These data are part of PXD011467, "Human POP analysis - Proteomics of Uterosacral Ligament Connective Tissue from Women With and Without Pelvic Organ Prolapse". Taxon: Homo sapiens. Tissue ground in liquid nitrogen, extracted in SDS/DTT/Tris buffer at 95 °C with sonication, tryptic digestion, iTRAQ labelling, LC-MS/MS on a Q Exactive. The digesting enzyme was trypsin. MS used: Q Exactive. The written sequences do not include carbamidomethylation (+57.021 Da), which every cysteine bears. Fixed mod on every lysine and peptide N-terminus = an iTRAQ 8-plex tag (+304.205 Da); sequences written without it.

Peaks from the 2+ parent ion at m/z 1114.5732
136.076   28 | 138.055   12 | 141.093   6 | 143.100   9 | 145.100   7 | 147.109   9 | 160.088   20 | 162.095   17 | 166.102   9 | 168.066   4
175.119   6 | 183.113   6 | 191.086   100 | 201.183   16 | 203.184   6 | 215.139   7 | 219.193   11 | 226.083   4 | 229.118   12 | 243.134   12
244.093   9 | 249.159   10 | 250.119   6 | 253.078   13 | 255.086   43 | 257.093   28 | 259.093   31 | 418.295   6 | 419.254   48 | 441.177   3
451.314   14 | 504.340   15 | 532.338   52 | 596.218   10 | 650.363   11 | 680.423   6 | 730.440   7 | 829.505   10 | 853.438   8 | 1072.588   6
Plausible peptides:
#1 NIPTVNENLENYYLEV (prob. 85%)
#2 something unlisted (prob. 15%)
Formula: C93[13C]7H154N23[15N]O33 | Theoretical neutral mass: 2227.1315 Da | Bond coverage: 5 of 15 | Protein: Lumican (LUM, P51884) | Position in protein: 268-283 | Cleavage: one end was not made by the enzyme | Residues the ladder does not order: P3-T4, N6-E7, N8-V16
What each peak is: 136.08: immonium Y, 229.12: y2-H2O, 419.25: b1, 441.18: internal NYY, 504.34: a2, 532.34: b2, 730.44: b4, 829.51: b5, 1072.59: b7